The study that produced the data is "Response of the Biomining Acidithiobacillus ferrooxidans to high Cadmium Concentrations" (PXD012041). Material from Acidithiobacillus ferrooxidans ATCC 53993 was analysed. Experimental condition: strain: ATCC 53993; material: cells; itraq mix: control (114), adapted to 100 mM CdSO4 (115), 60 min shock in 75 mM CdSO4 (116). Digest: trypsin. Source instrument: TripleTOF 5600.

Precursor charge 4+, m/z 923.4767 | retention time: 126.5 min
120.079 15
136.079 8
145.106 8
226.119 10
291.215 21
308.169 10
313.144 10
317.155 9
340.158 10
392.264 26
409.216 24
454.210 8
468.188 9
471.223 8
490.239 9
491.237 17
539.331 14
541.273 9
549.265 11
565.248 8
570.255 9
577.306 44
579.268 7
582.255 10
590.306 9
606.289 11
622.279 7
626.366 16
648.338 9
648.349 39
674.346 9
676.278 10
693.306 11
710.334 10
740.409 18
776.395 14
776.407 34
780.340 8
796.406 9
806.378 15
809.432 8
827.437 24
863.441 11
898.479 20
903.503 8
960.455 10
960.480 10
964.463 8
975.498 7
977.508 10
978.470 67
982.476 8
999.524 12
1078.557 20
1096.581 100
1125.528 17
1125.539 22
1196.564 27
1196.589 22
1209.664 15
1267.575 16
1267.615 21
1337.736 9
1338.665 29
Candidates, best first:
1. (itraq4)-YTPAAQSDFAAAYALSPQNNQGALPTASNSFTK(itraq4): firm
Chemical formula: C158[13C]6H248N42[15N]2O53
Theoretical neutral mass: 3689.8205 Da
Precursor error: +15.5 ppm
Bond coverage: 22 of 32
Protein match: TonB-dependent receptor (DN052_15595, A0A2W1K046)
Residues: 480-512
Neutral mass: 3689.878 Da
Order not fixed by the main ion series: P3-A4, Y13-Q21, G22-A23
What each peak is: y9 (1096.581) | b8 (978.470) | b4 (577.306) | b5 (648.349) | b6 (776.407) | b12 (1338.665) | b10 (1196.564) | y2 (392.264) | b2 (409.216) | y6 (827.437) | b9 (1125.539) | b11 (1267.615) | y1 (291.215) | y7 (898.479) | y9-H2O (1078.557) | y5 (740.409) | y4 (626.366) | y10 (1209.664) | imm. F (120.079) | y3 (539.331) | y8 (999.524) | b7 (863.441) | b8-H2O (960.455) | b1 (308.169) | internal PQ (226.119) | internal PAAQSD (570.255) | y12 (1337.736) | internal PTASN (471.223) | y6-H2O (809.432)